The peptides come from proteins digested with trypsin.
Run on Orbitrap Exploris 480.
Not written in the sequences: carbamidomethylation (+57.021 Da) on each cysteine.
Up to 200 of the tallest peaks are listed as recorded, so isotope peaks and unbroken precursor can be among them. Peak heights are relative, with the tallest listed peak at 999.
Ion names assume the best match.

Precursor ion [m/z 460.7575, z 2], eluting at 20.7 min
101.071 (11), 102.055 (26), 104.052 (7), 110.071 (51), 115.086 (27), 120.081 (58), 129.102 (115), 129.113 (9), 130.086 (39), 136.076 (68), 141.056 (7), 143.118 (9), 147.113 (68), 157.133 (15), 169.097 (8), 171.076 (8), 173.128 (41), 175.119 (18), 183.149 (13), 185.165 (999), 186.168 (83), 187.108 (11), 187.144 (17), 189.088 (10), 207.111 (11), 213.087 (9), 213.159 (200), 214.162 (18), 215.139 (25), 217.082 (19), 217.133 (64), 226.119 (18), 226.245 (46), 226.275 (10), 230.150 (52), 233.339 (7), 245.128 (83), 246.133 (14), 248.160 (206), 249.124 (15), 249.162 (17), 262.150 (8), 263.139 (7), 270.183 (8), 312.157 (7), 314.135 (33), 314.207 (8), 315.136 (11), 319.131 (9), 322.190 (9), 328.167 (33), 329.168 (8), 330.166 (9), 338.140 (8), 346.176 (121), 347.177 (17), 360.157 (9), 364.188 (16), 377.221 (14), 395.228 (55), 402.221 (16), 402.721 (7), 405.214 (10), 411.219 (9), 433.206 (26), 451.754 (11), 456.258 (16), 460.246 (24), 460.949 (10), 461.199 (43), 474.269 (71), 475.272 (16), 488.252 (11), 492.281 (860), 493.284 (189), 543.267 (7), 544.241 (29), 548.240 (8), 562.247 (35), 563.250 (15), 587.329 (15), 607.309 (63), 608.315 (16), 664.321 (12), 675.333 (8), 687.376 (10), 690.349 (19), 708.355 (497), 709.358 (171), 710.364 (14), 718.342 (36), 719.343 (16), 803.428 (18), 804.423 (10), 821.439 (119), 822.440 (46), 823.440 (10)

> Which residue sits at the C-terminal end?
That is lysine (K).

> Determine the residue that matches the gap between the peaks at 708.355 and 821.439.
The residue matching the gap of 113.084 is leucine or isoleucine (L/I), residue mass 113.084.

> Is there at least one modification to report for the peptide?
Negative.

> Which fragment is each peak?
147.113 y_1 +K, 248.160 y_2 +T, 395.228 y_3 +F, 492.281 y_4 +P, 607.309 y_5 +D, 708.355 y_6 +T, 821.439 y_7 +I, 411.219 y_7++, 213.159 b_2 +VI, 314.207 b_3 +T, 129.102 y_1-H2O, 130.086 y_1-NH3, 230.150 y_2-H2O, 377.221 y_3-H2O, 474.269 y_4-H2O, 690.349 y_6-H2O, 803.428 y_7-H2O, 402.221 y_7-H2O++, 185.165 a_2, 451.754 precursor-H2O++, 187.144 int(IT-CO), 189.088 int(TD-CO), 213.087 int(DP), 215.139 int(IT), 217.082 int(TD), 217.133 int(PF-CO), 245.128 int(PF), 249.124 int(FT), 312.157 int(ITD-H2O), 314.135 int(TDP), 328.167 int(PFT-H2O), 330.166 int(ITD), 346.176 int(PFT), 360.157 int(DPF), 461.199 int(TDPF), 120.081 Imm-F, 186.168 a_2 13C, 214.162 b_2 13C, 246.133 int(PF) 13C, 249.162 y_2 13C, 315.136 int(TDP) 13C, 329.168 int(PFT-H2O) 13C, 347.177 int(PFT) 13C, 402.721 y_7-H2O++ 13C, 475.272 y_4-H2O 13C, 493.284 y_4 13C, 608.315 y_5 13C, 709.358 y_6 13C, 710.364 y_6 13C2, 822.440 y_7 13C, 823.440 y_7 13C2

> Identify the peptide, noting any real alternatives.
VITDPFTK [99%]

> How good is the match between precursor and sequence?
We calculate m/z 460.7580, so the error is -1.1 ppm.

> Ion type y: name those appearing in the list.
y1, y2, y3, y4, y5, y6 and y7.

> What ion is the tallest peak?
At m/z 185.165: a_2, corresponding to the first 2 residues (VI), charge 1+, minus CO.

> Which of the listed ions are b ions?
b2 and b3.